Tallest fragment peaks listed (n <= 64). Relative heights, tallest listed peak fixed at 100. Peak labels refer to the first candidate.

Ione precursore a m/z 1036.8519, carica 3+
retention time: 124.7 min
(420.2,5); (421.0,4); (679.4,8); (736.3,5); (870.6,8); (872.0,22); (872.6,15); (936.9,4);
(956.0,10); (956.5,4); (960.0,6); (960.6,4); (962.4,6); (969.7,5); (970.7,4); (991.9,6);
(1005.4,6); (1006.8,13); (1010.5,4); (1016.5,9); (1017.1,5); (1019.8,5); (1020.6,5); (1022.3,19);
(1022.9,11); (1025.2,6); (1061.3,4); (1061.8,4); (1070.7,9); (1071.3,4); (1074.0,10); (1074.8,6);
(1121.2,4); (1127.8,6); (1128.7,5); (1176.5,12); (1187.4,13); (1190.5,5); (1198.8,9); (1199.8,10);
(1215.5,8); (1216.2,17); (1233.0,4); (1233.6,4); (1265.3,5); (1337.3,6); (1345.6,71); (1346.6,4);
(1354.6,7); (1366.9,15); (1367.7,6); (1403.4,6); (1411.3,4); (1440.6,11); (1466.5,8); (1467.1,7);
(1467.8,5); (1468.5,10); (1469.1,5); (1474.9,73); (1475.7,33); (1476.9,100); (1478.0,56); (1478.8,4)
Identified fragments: no assignments
ID: no peptide assigned
Neutral mass: 3107.534 Da

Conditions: The analysed material came from Mus musculus. Sample conditions: material: retina; mixed conditions: nine mouse strains at 4, 12 and 18 months, both sexes, plus pooled carrier channel. The peptides result from digestion with trypsin. Acquired on Orbitrap Eclipse with CID. Low-resolution MS/MS; allow 0.5 m/z on fragment masses.